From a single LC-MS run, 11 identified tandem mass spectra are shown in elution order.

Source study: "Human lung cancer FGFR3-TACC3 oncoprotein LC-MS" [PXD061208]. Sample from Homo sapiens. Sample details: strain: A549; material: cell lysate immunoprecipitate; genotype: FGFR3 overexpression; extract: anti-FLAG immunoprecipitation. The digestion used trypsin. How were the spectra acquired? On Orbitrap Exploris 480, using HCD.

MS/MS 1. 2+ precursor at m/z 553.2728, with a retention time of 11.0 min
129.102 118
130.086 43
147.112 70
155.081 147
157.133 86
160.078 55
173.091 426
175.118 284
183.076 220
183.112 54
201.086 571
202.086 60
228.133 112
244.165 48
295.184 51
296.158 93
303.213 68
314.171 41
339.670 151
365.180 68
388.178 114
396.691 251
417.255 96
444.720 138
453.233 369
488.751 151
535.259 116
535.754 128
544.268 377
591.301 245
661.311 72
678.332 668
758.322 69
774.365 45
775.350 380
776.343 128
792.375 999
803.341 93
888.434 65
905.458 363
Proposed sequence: EALNSC[+71.0371]NKR
Probability: 90%
Identified fragments:
173.091 a2
175.118 y1
183.076 b2-H2O
201.086 b2
228.133 internal-LN
296.158 y4^2+
303.213 y2
314.171 b3
339.670 y5^2+
388.178 y6-NH3^2+
396.691 y6^2+
417.255 y3
444.720 y7-NH3^2+
453.233 y7^2+
488.751 y8^2+
544.268 p-H2O^2+
591.301 y4
661.311 y5-NH3
678.332 y5
774.365 y6-H2O
775.350 y6-NH3
792.375 y6
888.434 y7-NH3
905.458 y7

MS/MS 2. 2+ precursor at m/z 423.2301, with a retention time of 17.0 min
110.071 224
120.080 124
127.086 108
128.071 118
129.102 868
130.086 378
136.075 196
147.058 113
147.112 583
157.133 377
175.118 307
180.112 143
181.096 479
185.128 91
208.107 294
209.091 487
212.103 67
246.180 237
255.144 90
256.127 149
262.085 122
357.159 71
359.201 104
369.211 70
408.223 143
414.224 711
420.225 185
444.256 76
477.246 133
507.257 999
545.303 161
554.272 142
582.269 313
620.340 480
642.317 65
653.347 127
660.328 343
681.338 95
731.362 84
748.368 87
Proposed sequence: QPISC[+71.0371]VK
Probability: 90%
Identified fragments:
129.102 y1-H2O
130.086 y1-NH3
147.112 y1
208.107 b2-H2O
209.091 b2-NH3
246.180 y2
262.085 internal-SC[+71.0371]
359.201 y6^2+
408.223 b4-H2O
414.224 p-H2O^2+
420.225 y3
507.257 y4
582.269 b5-H2O
620.340 y5
681.338 b6-H2O

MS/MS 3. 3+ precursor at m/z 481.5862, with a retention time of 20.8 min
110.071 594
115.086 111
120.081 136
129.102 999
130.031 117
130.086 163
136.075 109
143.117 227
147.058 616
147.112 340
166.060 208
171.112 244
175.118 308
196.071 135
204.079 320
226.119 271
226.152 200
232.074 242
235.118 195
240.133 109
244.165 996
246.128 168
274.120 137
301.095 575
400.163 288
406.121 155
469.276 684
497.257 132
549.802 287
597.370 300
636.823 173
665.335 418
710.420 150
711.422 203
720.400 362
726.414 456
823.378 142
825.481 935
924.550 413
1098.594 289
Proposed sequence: LGC[+71.0371]C[+71.0371]VVEKPQPK
Probability: 90%
Identified fragments:
129.102 y1-H2O
130.086 y1-NH3
143.117 a2
147.112 y1
171.112 b2
204.079 internal-GC[+71.0371]-CO
226.119 internal-PQ
226.152 y2-H2O
232.074 internal-GC[+71.0371]
244.165 y2
246.128 internal-C[+71.0371]V-CO
274.120 internal-C[+71.0371]V
406.121 internal-GC[+71.0371]C[+71.0371]
469.276 y4
549.802 y9^2+
597.370 y5
636.823 y10^2+
665.335 y11^2+
726.414 y6
825.481 y7
924.550 y8
1098.594 y9

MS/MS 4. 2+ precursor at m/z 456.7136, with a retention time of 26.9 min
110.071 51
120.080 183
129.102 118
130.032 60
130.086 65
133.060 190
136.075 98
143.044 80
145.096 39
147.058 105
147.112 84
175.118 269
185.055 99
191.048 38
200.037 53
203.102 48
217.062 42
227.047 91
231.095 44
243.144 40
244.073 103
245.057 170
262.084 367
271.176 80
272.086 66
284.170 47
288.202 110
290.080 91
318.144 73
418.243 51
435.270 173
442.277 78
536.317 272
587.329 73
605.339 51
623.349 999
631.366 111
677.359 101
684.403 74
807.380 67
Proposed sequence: DC[+71.0371]STFLR
Probability: 90%
Identified fragments:
120.080 imm(F)
175.118 y1
262.084 a2
271.176 y2-NH3
288.202 y2
290.080 b2
418.243 y3-NH3
435.270 y3
536.317 y4
605.339 y5-H2O
623.349 y5

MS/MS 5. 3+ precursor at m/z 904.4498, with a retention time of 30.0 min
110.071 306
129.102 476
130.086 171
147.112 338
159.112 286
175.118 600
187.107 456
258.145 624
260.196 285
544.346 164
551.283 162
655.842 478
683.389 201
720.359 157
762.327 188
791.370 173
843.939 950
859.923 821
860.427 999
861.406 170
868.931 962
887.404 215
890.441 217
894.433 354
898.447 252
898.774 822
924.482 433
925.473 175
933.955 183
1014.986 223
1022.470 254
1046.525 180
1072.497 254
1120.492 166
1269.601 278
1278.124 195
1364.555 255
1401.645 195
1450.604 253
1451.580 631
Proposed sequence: RALVEFESNPEETREPGSPPSVQR
Probability: 90%
Identified fragments:
175.118 y1
655.842 y12^2+
683.389 y6
720.359 y13^2+
890.441 y16^2+
894.433 b15^2+
898.447 p-H2O^3+
898.774 p-NH3^3+
924.482 y9
933.955 y17^2+
1014.986 b18^2+
1046.525 b9
1269.601 y23-NH3^2+
1278.124 y23^2+
1401.645 b12

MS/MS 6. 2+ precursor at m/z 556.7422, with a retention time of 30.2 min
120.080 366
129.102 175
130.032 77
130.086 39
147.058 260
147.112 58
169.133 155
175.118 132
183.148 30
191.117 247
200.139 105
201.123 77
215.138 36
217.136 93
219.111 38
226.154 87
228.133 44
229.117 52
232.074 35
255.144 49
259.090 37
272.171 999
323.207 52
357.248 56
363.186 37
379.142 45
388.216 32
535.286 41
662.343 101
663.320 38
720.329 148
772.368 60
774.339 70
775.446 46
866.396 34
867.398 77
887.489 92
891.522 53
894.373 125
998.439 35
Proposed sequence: AFC[+71.0371]GFEDPR
Probability: 90%
Identified fragments:
120.080 imm(F)
175.118 y1
191.117 a2
219.111 b2
232.074 internal-C[+71.0371]G
255.144 y2-NH3
272.171 y2
379.142 internal-FC[+71.0371]G
720.329 y6
894.373 y7

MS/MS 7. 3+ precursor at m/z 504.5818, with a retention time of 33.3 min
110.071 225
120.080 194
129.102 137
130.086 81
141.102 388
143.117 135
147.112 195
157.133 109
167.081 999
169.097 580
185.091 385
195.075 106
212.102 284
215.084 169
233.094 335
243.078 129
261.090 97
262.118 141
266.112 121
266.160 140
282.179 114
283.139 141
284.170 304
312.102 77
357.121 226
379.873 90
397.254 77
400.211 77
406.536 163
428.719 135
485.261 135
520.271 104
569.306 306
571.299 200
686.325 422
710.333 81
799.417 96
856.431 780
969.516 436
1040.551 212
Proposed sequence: EMNPALGIDC[+71.0371]LHK
Probability: 90%
Identified fragments:
110.071 imm(H)
129.102 y1-H2O
130.086 y1-NH3
141.102 internal-PA-CO
147.112 y1
169.097 internal-PA
212.102 internal-NP
233.094 a2
243.078 b2-H2O
261.090 b2
266.160 y2-H2O
282.179 internal-PAL
283.139 internal-NPA
284.170 y2
357.121 b3-H2O
379.873 y10^3+
397.254 y3
400.211 y6^2+
428.719 y7^2+
485.261 y8^2+
569.306 y10^2+
571.299 y4
686.325 y5
799.417 y6
856.431 y7
969.516 y8
1040.551 y9

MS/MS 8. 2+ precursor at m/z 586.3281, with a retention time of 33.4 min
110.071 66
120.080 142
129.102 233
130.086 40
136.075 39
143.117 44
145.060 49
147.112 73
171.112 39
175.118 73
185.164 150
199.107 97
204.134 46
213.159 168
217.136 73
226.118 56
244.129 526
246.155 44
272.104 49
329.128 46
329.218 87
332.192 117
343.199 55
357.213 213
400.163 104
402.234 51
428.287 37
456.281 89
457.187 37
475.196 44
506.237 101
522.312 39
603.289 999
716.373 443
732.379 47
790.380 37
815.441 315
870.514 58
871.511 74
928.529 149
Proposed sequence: SGVIVLPC[+71.0371]GAGK
Probability: 90%
Identified fragments:
129.102 y1-H2O
130.086 y1-NH3
145.060 b2
147.112 y1
185.164 internal-VI-CO
204.134 y2
213.159 internal-VI
226.118 b3-H2O
244.129 b3
272.104 internal-PC[+71.0371]
329.128 internal-PC[+71.0371]G
329.218 a4
332.192 y4
357.213 b4
400.163 internal-PC[+71.0371]GA
428.287 a5
456.281 b5
457.187 internal-PC[+71.0371]GAG
506.237 y5
603.289 y6
716.373 y7
815.441 y8
928.529 y9

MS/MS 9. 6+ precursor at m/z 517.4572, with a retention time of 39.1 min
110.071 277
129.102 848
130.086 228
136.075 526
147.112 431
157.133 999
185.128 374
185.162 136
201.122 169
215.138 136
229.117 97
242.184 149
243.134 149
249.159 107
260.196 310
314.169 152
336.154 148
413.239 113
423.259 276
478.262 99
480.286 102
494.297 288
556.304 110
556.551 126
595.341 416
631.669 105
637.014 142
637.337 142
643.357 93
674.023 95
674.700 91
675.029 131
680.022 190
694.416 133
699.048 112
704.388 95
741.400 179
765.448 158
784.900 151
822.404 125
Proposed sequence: ALEVIKPAHILQEKEEQHQLAVTAYLK
Probability: 90%
Identified fragments:
110.071 imm(H)
129.102 y1-H2O
130.086 y1-NH3
136.075 imm(Y)
147.112 y1
157.133 a2
185.128 b2
201.122 internal-VT
215.138 internal-LE-CO
229.117 internal-EV
242.184 y2-H2O
243.134 internal-LE
260.196 y2
314.169 b3
336.154 internal-TAY
413.239 b4
423.259 y3
480.286 b9^2+
494.297 y4
595.341 y5
694.416 y6
741.400 b19^3+
765.448 y7

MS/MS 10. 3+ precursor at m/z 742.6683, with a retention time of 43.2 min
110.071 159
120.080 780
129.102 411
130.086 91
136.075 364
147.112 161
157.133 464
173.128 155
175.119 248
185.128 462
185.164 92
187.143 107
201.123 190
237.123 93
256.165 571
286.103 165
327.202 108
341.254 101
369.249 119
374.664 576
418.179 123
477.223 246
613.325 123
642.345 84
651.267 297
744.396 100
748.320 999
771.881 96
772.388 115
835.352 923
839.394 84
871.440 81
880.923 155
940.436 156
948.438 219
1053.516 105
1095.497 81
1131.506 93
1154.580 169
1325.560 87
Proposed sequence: AIAIASDMQDDFISPC[+71.0371]GAC[+71.0371]R
Probability: 90%
Identified fragments:
120.080 imm(F)
157.133 a2
173.128 internal-IS-CO
175.119 y1
185.128 b2
201.123 internal-IS
256.165 b3
341.254 a4
369.249 b4
374.664 y6^2+
418.179 y7^2+
477.223 y4
642.345 b7
651.267 y5
748.320 y6
835.352 y7
948.438 y8
1095.497 y9
1131.506 b11
1325.560 y11

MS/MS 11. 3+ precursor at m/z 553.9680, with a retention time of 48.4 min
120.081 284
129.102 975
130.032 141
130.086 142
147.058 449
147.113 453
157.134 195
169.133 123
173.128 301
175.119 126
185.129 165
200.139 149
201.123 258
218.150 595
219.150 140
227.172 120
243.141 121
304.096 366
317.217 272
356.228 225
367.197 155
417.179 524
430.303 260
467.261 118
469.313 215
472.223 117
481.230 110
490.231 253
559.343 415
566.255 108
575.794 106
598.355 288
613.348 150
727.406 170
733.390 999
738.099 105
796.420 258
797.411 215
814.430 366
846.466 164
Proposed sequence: KNILEESLC[+71.0371]ELVAK
Probability: 90%
Identified fragments:
129.102 y1-H2O
130.086 y1-NH3
147.113 y1
200.139 y2-H2O
201.123 y2-NH3
218.150 y2
243.141 b2
304.096 internal-C[+71.0371]E
317.217 y3
356.228 b3
367.197 y6^2+
417.179 internal-LC[+71.0371]E
430.303 y4
467.261 y8^2+
469.313 b4
559.343 y5
598.355 b5
727.406 b6
733.390 y6
796.420 b7-H2O
797.411 b7-NH3
814.430 b7
846.466 y7